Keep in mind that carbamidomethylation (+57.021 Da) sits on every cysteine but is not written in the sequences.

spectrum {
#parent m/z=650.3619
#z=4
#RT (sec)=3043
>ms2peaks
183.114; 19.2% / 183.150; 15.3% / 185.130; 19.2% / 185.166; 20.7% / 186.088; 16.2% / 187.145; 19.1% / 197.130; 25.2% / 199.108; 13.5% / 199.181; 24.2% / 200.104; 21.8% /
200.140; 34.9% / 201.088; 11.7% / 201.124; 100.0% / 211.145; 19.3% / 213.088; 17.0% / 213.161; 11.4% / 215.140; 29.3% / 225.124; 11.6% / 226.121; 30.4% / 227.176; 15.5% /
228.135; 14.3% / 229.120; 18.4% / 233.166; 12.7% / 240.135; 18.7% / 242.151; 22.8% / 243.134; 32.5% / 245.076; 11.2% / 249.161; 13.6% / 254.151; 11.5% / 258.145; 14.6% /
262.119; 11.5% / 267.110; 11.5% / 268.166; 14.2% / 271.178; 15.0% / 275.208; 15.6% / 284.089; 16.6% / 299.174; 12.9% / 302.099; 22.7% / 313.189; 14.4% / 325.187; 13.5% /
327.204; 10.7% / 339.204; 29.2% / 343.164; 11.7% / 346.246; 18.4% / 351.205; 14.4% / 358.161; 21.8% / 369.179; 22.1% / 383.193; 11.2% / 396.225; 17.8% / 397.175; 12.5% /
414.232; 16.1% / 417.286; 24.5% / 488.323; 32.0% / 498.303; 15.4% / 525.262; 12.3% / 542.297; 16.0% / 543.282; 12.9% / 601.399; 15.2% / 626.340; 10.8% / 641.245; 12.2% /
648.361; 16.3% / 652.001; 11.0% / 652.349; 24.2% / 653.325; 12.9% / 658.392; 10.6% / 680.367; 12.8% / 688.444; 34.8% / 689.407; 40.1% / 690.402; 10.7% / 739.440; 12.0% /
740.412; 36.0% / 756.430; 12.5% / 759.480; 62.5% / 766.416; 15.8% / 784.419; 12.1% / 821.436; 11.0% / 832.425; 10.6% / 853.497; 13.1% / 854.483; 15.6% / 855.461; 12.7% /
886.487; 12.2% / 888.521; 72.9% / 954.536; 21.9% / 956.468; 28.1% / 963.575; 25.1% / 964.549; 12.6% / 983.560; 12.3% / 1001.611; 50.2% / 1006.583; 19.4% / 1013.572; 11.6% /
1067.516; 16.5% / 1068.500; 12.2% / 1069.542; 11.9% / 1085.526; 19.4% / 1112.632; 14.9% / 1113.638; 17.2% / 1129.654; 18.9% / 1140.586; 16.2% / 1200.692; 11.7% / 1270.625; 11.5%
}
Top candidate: SLEGDLEDLKGQIAQLEASLAAAKK
Confidence: very strong
Modifications: none | Calculated mass: 2597.3912 Da | Mass error: +10.5 ppm | Intensity explained: 34% | Backbone bonds with an ion: 12 of 24 | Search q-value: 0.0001 | Protein's organism: Cavia porcellus | Precursor neutral mass: 2597.418 Da
Matched peaks: 201.124 -> b(2), 888.521 -> y(9), 759.480 -> y(8), 1001.611 -> y(10), 688.444 -> y(7), 488.323 -> y(5), 417.286 -> y(4), 302.099 -> internal EGD, 369.179 -> b(4)-H2O, 358.161 -> internal DLE, 183.114 -> b(2)-H2O, 1129.654 -> y(11), 346.246 -> y(3), 1113.638 -> y(11)-NH3 isotope, 284.089 -> internal EGD-H2O, 275.208 -> y(2), 601.399 -> y(6), 271.178 -> internal AAK, 1112.632 -> y(11)-NH3, 313.189 -> internal QIA, 299.174 -> internal GQI, 983.560 -> y(19)-H2O(2+), 1200.692 -> y(12), 327.204 -> internal LAAA

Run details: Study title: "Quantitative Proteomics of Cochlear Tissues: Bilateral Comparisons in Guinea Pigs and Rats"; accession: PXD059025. The study covers Rattus norvegicus and Cavia porcellus. Recorded for this sample: run type: fraction series; material: cochlea (whole tissue); health: healthy; extract: SDS-PAGE in-gel trypsin digest; fraction: gel slice 4. Proteins were digested with trypsin. Tandem mass spectra were obtained on Q Exactive by means of HCD fragmentation.